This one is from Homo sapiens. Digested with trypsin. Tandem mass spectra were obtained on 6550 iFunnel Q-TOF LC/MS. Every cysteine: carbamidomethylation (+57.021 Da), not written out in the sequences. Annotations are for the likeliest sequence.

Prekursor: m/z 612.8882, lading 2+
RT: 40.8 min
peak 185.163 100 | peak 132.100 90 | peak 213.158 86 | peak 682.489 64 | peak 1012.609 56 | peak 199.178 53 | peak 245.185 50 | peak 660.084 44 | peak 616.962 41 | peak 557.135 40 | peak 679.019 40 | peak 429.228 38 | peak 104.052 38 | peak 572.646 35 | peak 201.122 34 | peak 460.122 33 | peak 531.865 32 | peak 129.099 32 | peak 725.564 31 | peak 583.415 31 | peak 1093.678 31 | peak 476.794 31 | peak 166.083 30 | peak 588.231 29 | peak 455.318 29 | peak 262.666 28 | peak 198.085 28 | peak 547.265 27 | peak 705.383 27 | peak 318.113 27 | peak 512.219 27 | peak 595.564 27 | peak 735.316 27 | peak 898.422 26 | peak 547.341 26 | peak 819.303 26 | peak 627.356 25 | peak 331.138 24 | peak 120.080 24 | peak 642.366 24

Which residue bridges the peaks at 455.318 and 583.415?
For a gap of 128.097, the match is lysine (K), with residue mass 128.095.

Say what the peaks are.
132.100	y1
245.185	y2
455.318	y4
583.415	y5
682.489	y6
1012.609	y9
213.158	b2
642.366	b6
1093.678	b10
547.341	b10^2
185.163	a2
331.138	internal-SGW

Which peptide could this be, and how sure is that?
LVSGWVKPIII
Reliability: 99%
Not ruled out: none

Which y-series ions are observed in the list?
y1, y2, y4, y5, y6 and y9.